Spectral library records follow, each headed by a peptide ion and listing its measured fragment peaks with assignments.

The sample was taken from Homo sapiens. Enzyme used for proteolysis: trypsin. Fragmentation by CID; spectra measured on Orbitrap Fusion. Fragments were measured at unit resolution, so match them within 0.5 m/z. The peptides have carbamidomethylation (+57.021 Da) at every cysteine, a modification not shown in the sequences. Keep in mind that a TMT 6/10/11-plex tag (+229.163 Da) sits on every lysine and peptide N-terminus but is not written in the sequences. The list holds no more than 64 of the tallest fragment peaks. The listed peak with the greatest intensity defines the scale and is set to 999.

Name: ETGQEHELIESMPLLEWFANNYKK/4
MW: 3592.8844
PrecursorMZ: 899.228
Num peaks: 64
456.31 131 b_6++
507.12 30
520.96 354 b_7++
563.65 51
577.48 438 b_8++
598.42 53 y_6++
620.25 35
634.07 310 b_9++
645.17 26 b_4
661.22 30
672.00 48 y_7++
698.61 353 b_10++
716.97 27
724.16 25
732.69 200
733.35 382 y_2
734.46 28 y_2 M+1
742.10 314 b_11++
765.30 111 y_8++
774.31 43 b_5
775.23 33
784.68 46
793.26 23
794.40 24
798.68 498 b_12-H2O++
807.28 49
807.92 22
808.82 24
829.49 64 y_9++
830.17 66
860.10 27
882.41 38
883.14 111
885.01 27
886.30 81 y_10++
887.51 24
912.35 35
942.79 35 y_11++
969.08 39 b_15++
982.63 78
991.11 918 y_12++
991.91 999
1033.68 42 b_16++
1034.70 33
1051.02 27
1056.51 97 y_13++
1057.17 154
1057.89 32
1079.69 26
1100.04 122 y_14++
1100.66 195
1101.34 86
1140.95 34
1146.53 50
1147.35 41
1156.37 52
1165.09 447 y_15++
1221.46 273 y_16++
1222.37 80
1235.40 25
1269.60 29
1278.33 217
1342.87 56 y_7
1613.71 23 b_12
Assignment confidence: 0.99

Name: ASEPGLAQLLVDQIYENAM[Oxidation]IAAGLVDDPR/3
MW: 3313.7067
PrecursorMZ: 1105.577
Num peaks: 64
502.15 202 y_4
517.29 283 b_3
601.26 553 y_5
602.30 113 y_5 M+1
654.99 94 b_11++
771.41 562 y_7
772.44 199 y_7 M+1
832.92 114 b_14++
833.81 143
842.46 610 y_8
843.42 180 y_8 M+1
913.49 575 y_9
914.61 424
983.68 99 b_8
1006.30 94
1026.51 218 y_10
1027.38 82 y_10 M+1
1063.82 115
1071.94 886 b_18++
1078.76 141
1081.54 185
1089.78 94
1094.04 94
1136.71 131
1145.11 264 b_19++
1145.80 259
1173.56 141 y_11
1187.89 87
1192.52 124
1193.36 296
1201.67 479 b_20++
1202.31 369
1203.07 114
1209.69 116 b_10
1210.79 96 b_10 M+1
1211.82 107
1228.43 155 b_21-H2O++
1229.21 105
1237.02 399 b_21++
1237.78 999
1244.66 84 y_12
1264.30 211
1273.13 853 b_22++
1274.35 122
1301.15 353 b_23++
1301.78 511
1302.50 127
1308.88 559 b_11
1309.91 157 b_11 M+1
1349.17 86
1357.68 474 b_24++
1358.36 950
1359.77 131
1407.04 337
1407.72 629 b_25++
1423.64 86
1513.64 135
1552.84 100
1621.28 133
1621.99 91
1664.89 242 b_14
1665.99 131 b_14 M+1
1957.04 111 b_16
1958.38 213
Assignment confidence: 0.99

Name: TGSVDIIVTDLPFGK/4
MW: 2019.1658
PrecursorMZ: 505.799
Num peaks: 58
217.11 13
330.16 38
339.30 363 y_4++
345.27 19
369.36 18
376.32 41 y_1
387.76 16
395.73 57
401.02 19
401.90 254 b_6++
407.10 89
429.22 45
433.21 150 y_2
434.10 42 y_2 M+1
435.31 30
444.58 35
449.29 36
453.43 71
457.34 14
458.35 564 b_7++
459.68 14
475.22 25 b_3
481.15 87
483.20 31
494.75 44
520.97 16
524.27 11
526.24 19
530.14 71
542.42 38
544.48 37
549.37 40
553.44 999 y_8++
554.81 26
558.43 214 b_9++
574.34 38 b_4
580.30 67 y_3
581.36 18 y_3 M+1
600.81 24
606.81 20
610.07 423 y_9++
616.09 26
639.58 18
655.63 11
663.46 21
666.62 25 y_10++
672.45 119 b_11++
673.48 45
677.40 183 y_4
678.52 29 y_4 M+1
689.42 171 b_5
690.55 35 b_5 M+1
721.07 23 b_12++
801.53 18
802.48 280 b_6
803.76 56
915.49 47 b_7
916.58 14 b_7 M+1
Assignment confidence: 0.99